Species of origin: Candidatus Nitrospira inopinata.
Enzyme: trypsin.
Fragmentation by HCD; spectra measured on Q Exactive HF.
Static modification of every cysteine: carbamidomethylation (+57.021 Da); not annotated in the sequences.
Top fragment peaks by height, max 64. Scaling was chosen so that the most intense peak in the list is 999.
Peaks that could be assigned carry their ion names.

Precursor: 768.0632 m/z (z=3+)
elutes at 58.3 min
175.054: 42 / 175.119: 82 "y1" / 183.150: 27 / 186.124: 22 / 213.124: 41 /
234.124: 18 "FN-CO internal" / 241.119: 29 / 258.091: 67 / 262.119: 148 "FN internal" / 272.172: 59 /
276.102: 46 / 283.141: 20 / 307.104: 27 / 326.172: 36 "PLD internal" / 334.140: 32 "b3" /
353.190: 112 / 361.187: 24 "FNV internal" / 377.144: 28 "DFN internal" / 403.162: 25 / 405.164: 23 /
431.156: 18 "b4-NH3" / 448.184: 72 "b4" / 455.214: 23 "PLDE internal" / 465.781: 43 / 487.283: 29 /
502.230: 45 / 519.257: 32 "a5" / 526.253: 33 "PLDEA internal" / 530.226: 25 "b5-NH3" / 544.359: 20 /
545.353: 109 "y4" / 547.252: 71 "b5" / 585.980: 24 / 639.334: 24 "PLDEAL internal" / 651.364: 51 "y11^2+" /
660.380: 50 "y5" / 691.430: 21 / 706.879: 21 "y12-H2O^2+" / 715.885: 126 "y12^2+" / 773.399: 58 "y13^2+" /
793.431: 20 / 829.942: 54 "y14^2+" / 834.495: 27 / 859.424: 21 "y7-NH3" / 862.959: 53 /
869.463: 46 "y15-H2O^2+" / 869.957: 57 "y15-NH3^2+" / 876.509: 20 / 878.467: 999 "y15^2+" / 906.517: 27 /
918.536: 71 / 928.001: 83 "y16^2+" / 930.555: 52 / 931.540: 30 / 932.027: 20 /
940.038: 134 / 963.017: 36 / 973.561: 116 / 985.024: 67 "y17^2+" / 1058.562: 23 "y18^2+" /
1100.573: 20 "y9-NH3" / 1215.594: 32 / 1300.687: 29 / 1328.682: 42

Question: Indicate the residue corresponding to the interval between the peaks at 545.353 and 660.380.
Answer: They sit 115.027 apart, and that matches aspartate (D) (residue mass 115.027).

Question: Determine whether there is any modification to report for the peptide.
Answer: No.

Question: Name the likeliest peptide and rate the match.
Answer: ADFNVPLDEALQITDDTRIR (0.99)

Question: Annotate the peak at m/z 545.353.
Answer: m/z 545.353 represents y4, namely the last 4 residues (TRIR), charge 1+.

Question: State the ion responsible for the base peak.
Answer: The ion observed at m/z 878.467 is y15^2+. It represents the last 15 residues (PLDEALQITDDTRIR), charge 2+.